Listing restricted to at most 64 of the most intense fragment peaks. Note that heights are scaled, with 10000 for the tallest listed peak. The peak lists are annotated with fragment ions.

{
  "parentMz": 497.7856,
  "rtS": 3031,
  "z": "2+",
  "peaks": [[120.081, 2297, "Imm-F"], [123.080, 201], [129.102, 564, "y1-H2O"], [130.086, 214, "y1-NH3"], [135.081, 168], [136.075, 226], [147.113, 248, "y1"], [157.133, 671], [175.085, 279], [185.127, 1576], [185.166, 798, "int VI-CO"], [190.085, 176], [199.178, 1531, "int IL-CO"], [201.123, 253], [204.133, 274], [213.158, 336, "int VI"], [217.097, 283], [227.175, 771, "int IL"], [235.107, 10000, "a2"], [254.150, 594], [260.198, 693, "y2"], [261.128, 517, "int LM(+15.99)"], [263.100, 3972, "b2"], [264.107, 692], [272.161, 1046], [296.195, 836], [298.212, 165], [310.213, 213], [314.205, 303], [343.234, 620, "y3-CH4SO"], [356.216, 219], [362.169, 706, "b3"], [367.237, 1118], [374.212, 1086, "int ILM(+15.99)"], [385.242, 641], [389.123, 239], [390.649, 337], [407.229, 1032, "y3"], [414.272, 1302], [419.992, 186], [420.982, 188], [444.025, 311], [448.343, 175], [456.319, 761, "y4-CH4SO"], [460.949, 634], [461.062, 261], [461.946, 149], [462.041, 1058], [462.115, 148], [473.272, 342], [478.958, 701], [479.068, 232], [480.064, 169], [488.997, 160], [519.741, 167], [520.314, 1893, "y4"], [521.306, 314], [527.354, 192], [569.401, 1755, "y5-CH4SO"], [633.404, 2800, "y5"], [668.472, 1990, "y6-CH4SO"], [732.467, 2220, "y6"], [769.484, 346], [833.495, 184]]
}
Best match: DFVILM(+15.99)IK
Est. probability: 0.99
Mods: oxidation on M6 | Share of listed intensity explained: 67% | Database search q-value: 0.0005 | Protein match: Signal transduction histidine-protein kinase/phosphatase DegS (degS, P13799) | Location: 323-330 | Protein's organism: Bacillus subtilis | Observed mass: 993.557 Da

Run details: This sample is of Bacillus subtilis origin. The study compares the proteome of Bacillus subtilis grown in two biofilm modes, pellicle biofilm and swarming, and the bacterial response to cerium oxide and SiO2 nanoparticles at high and low concentrations in each mode. Shotgun proteomics was used to find differences linked to growth mode, such as sporulation, and to nanoparticle exposure, such as iron homeostasis. Cell pellets lysed in urea/CTAB buffer, proteins embedded in photopolymerised polyacrylamide plugs, reduced, alkylated, in-gel trypsin digestion; nanoLC C18 (nanoACQUITY) coupled to Q Exactive Plus, positive mode, top-10 data-dependent HCD. Experimental condition: strain: NCIB3610. Digested with trypsin.